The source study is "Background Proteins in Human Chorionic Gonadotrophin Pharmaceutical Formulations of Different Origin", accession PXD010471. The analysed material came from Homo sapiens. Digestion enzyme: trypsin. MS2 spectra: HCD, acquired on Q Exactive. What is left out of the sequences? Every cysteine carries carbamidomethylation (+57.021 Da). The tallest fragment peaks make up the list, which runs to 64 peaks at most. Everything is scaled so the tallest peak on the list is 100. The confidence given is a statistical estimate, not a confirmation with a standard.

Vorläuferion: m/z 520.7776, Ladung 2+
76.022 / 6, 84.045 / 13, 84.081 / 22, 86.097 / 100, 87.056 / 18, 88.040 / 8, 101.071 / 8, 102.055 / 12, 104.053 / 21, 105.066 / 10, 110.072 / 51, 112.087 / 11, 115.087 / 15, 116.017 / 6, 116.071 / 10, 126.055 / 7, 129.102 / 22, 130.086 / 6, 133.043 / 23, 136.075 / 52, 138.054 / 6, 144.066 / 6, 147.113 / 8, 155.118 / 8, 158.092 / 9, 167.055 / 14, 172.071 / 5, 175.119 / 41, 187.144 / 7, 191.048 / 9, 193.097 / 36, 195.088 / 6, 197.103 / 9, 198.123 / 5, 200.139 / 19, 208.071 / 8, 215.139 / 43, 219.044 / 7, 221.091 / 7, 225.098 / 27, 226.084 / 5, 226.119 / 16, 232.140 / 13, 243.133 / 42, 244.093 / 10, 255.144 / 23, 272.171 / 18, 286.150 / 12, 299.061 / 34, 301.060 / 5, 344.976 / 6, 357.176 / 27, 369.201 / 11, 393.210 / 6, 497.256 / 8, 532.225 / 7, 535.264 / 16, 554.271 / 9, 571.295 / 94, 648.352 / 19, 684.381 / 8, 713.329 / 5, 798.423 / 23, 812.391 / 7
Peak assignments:
175.119  y1
232.140  y2
571.295  y5
286.150  y5 2+
684.381  y6
798.423  y7
243.133  b2
357.176  b3
158.092  y1-NH3
554.271  y5-NH3
215.139  a2
84.045  imm E-H2O
86.097  imm L/I
87.056  imm N
101.071  imm Q
102.055  imm E
112.087  imm R-NH3
ID: LENLPQNGR
Certainty: 0.98
Modified residues: none
Formula: C43H73N15O15
Error: -0.4 ppm
Explained intensity: 43%
Bonds covered: 5 of 8
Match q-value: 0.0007
Taxon: Homo sapiens
Precursor neutral mass: 1039.541 Da
Termini: one end was not made by the enzyme
Order not fixed by the main ion series: L1-E2, P5-N7